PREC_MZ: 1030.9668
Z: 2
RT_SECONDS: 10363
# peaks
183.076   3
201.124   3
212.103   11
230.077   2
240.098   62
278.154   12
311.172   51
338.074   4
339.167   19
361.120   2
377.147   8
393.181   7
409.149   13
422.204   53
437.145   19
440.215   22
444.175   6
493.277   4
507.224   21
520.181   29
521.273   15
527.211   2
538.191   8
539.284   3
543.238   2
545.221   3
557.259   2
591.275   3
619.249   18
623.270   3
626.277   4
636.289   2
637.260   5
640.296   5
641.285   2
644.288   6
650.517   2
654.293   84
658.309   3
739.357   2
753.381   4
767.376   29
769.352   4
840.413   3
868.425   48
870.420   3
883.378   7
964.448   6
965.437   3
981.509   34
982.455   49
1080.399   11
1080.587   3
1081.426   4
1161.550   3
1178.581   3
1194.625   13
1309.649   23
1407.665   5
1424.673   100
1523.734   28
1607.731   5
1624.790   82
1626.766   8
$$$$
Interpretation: (ac)-AS(ph)GVTVDDNVLTIFNDMK
Certainty: almost certain, 99%
Mods: acetylation on the N-terminus and phosphorylation on S2
Theoretical neutral mass: 2059.9173 Da
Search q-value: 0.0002
Protein: Cofilin-1 (cfl1, A0A6P6L9Z3)
Precursor neutral mass: 2059.919 Da
Stretches of unproven order: A1-G3, M17-K18
Marked peaks: b2-H3PO4 (183.076); int(VT) (201.124); int(DN) (230.077); b3-H3PO4 (240.098); y2 (278.154); b3 (338.074); b4-H3PO4 (339.167); int(NDM) (361.120); int(FND) (377.147); y3 (393.181); a4 (409.149); b4 (437.145); b5-H3PO4 (440.215); int(VDDN) (444.175); y4 (507.224); b5-H2O (520.181); b5 (538.191); b6-H3PO4 (539.284); b6-H2O (619.249); b6 (637.260); y5 (654.293); y6 (767.376); y7 (868.425); b9-H3PO4 (883.378); y17-H2O++ (965.437); y8 (981.509); b10-H3PO4 (982.455); y9 (1080.587); y10 (1194.625); y11 (1309.649); y12 (1424.673); y13 (1523.734); y14 (1624.790)

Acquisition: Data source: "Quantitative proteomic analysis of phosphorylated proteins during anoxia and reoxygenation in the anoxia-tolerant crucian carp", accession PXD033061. The sample was obtained from Carassius carassius. Conditions of this sample: material: brain; extract: phosphopeptides (TiO2 enrichment). Digest: trypsin. These spectra were measured on Q Exactive.